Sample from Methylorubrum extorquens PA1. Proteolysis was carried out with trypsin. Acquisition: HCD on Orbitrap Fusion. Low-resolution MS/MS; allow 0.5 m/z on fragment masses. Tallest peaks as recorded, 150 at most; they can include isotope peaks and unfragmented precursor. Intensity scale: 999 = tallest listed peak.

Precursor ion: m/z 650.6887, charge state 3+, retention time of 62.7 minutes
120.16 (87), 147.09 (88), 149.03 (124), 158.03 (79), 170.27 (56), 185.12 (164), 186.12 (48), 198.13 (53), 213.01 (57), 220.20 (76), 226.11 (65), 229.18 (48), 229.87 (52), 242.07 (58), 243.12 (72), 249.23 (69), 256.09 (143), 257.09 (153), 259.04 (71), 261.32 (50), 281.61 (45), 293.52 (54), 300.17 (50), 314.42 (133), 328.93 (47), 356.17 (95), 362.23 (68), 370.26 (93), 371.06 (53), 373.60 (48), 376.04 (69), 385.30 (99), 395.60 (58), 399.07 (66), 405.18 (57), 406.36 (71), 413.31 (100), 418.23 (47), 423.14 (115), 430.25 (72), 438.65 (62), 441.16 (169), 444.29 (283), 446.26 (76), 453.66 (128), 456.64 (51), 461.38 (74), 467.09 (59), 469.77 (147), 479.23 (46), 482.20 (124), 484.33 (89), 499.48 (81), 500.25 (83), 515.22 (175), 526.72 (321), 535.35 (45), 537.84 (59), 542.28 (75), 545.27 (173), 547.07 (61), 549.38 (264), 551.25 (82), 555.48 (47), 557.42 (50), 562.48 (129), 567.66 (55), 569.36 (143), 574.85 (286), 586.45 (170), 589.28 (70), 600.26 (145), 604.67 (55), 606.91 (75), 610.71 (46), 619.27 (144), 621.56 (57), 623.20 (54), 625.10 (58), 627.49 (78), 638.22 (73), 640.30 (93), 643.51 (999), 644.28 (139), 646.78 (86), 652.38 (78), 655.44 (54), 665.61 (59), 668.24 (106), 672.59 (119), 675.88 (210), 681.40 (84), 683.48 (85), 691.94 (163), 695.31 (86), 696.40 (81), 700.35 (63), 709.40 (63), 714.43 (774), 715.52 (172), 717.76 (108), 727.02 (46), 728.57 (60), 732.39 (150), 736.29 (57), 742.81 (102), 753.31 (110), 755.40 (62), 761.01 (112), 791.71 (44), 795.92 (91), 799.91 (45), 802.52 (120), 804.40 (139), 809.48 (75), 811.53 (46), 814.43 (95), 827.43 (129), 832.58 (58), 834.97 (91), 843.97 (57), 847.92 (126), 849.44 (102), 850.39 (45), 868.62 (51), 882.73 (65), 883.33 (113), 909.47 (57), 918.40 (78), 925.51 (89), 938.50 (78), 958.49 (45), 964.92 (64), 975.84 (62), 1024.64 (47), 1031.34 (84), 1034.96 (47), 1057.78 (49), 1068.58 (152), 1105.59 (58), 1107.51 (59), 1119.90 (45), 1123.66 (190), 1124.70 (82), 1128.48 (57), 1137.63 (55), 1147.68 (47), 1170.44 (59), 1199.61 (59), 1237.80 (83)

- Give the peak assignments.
  y4 at 444.29, y5 +A at 515.22, y6 +A at 586.45, y7 +G at 643.51, y8 +A at 714.43, y9 +I at 827.43, y21^2+ at 847.92, y22^2+ +A at 883.33, b4 at 257.09, b5 +L at 370.26, b6 +A at 441.16, b8 +GA at 569.36, b9 +A at 640.30, b10 +I at 753.31, b13^2+ +GGA at 469.77, b15^2+ +GG at 526.72, b16 +A at 1123.66, b17^2+ +I at 619.27, b22^2+ at 804.40, b8-H2O at 551.25, y8 isotope at 715.52, b16 isotope at 1124.70

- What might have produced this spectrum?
  1) AGGALAGAAIGGAGGAIAGAATAPR [0.99]

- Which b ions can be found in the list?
  b4, b5, b6, b8, b9, b10, b13, b15, b16, b17 and b22.

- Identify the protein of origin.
  Glycine zipper domain-containing protein (KEC54_04725, A0AAX3WHR9), residues 49 to 73.

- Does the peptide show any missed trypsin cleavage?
  No missed sites.

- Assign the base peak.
  The m/z 643.51 peak is y7, meaning the last 7 residues (GAATAPR), charge 1+.